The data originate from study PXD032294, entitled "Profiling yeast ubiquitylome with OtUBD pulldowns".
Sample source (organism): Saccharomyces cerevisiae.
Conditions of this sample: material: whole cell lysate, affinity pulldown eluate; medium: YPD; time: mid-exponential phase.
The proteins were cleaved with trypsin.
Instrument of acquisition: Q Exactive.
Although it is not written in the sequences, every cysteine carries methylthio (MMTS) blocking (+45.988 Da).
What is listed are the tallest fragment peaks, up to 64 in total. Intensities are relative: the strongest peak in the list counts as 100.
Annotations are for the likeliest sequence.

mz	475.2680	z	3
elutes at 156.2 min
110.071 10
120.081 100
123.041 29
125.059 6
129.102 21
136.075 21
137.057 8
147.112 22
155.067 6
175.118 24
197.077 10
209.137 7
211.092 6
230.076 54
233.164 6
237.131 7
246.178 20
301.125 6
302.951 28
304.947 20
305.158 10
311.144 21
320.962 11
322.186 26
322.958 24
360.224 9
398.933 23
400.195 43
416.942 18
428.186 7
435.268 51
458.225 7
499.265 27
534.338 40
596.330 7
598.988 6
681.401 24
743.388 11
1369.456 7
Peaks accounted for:
- 175.118: y(1)
- 322.186: y(2)
- 435.268: y(3)
- 534.338: y(4)
- 681.401: y(5)
- 400.195: b(3)
- 499.265: b(4)
- 743.388: b(6)
- 305.158: y(2)-NH3
- 209.137: int HV-CO
- 237.131: int HV
- 360.224: int FVI
- 110.071: imm H
- 120.081: imm F
- 136.075: imm Y
Assignment: VYHVPFFVIFR 99%
Modified residues: none
Share of listed intensity explained: 52%
Cleavages seen: 7 of 10
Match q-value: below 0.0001
Source protein: Phosphatidylinositol N-acetylglucosaminyltransferase GPI3 subunit (SPT14, P32363)
Residues: 59-69
Taxon: Saccharomyces cerevisiae
Neutral mass: 1422.782 Da
Order not fixed by the main ion series: V1-H3, P5-F6